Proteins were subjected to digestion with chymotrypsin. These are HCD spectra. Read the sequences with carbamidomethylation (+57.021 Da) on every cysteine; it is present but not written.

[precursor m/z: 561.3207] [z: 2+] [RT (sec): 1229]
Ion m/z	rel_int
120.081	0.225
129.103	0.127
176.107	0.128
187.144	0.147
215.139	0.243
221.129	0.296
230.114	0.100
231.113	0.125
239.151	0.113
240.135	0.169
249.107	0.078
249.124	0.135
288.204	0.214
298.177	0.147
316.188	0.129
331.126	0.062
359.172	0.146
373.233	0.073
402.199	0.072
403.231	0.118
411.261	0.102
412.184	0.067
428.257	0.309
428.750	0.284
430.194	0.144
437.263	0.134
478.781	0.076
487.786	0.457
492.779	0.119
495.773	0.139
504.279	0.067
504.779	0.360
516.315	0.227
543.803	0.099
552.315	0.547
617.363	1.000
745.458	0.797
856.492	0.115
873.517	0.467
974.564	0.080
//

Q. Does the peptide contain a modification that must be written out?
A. No, there is none to report.

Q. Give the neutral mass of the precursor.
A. From (m/z − 1.00728) × 2 we get 1120.627 Da.

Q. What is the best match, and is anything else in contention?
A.
- FTQKTIDRL - 0.99

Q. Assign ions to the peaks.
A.
* 288.204 = y2
* 403.231 = y3
* 516.315 = y4
* 617.363 = y5
* 745.458 = y6
* 373.233 = y6^2
* 873.517 = y7
* 437.263 = y7^2
* 974.564 = y8
* 487.786 = y8^2
* 249.124 = b2
* 495.773 = b8^2
* 856.492 = y7-17
* 428.257 = y7-18^2
* 428.750 = y7-17^2
* 478.781 = y8-18^2
* 231.113 = b2-18
* 359.172 = b3-18
* 221.129 = a2
* 552.315 = parent-18^2
* 187.144 = internal TI-28
* 215.139 = internal TI
* 230.114 = internal TQ
* 120.081 = Imm-F